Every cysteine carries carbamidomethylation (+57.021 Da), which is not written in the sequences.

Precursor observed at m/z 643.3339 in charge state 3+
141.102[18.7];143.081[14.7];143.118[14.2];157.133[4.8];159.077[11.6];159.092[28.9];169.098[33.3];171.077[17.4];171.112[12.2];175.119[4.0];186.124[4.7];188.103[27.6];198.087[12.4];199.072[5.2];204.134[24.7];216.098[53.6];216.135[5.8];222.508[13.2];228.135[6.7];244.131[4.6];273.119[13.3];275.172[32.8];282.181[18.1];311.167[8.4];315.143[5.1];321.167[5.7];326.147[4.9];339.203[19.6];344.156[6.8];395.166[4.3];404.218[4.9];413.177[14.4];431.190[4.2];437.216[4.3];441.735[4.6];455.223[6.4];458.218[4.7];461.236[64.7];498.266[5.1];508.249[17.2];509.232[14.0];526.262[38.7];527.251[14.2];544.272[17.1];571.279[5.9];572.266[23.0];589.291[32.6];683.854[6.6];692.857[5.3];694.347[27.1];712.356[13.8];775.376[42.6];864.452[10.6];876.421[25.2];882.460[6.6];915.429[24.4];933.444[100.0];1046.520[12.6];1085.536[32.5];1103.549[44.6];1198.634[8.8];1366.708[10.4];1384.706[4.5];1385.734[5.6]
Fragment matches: 204.134 y(2)+; 275.172 y(3)+; 404.218 y(4)+; 461.236 y(5)+; 589.291 y(6)+; 775.376 y(7)+; 876.421 y(8)+; 933.444 y(9)+; 1046.520 y(10)+; 1103.549 y(11)+; 1384.706 y(14)+; 692.857 y(14)++; 216.098 b(2)+; 273.119 b(3)+; 344.156 b(4)+; 431.190 b(5)+; 544.272 b(6)+; 712.356 b(8)+; 882.460 b(10)+; 186.124 y(2)-H2O+; 571.279 y(6)-H2O+; 572.266 y(6)-NH3+; 915.429 y(9)-H2O+; 458.218 y(9)-H2O++; 1085.536 y(11)-H2O+; 1198.634 y(12)-H2O+; 1366.708 y(14)-H2O+; 683.854 y(14)-H2O++; 198.087 b(2)-H2O+; 199.072 b(2)-NH3+; 326.147 b(4)-H2O+; 413.177 b(5)-H2O+; 526.262 b(6)-H2O+; 527.251 b(6)-NH3+; 694.347 b(8)-H2O+; 864.452 b(10)-H2O+; 188.103 a(2)+; 141.102 int(PA-CO); 143.118 int(IG-CO); 159.077 int(TG); 169.098 int(PA); 171.112 int(IG); 228.135 int(GLG); 282.181 int(IPA); 315.143 int(WQ); 339.203 int(PAIG); 159.092 imm. W
Suggested sequence: NTGASIPAIGLGTWQGEAGK
Match confidence: confident
Modified residues: none
Chemical formula: C84H134N24O28
Monoisotopic mass: 1926.9799 Da
Precursor error: -0.0 ppm
Matched intensity: 87%
Bond coverage: 16 of 19
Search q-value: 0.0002
Source protein: NADP-dependent oxidoreductase domain-containing protein (BJF96_g9469, A0A2J8DSQ4)
Order not shown by the fragments: N1-T2, P7-A8, G19-K20

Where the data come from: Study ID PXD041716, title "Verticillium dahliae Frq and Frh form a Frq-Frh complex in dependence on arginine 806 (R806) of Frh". Sample origin: Verticillium dahliae JR2. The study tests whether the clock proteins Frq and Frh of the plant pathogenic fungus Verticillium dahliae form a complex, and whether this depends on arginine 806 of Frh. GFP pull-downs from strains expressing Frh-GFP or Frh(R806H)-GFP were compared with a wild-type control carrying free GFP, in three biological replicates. The sample: strain: JR2; material: mycelium; medium: simulated xylem medium; time: 2 days; extract: GFP pull-down eluate. Protein cleavage by trypsin. The peptides were measured on Q Exactive HF. Where isotope peaks gave a fragment's charge, it was converted to its singly charged m/z.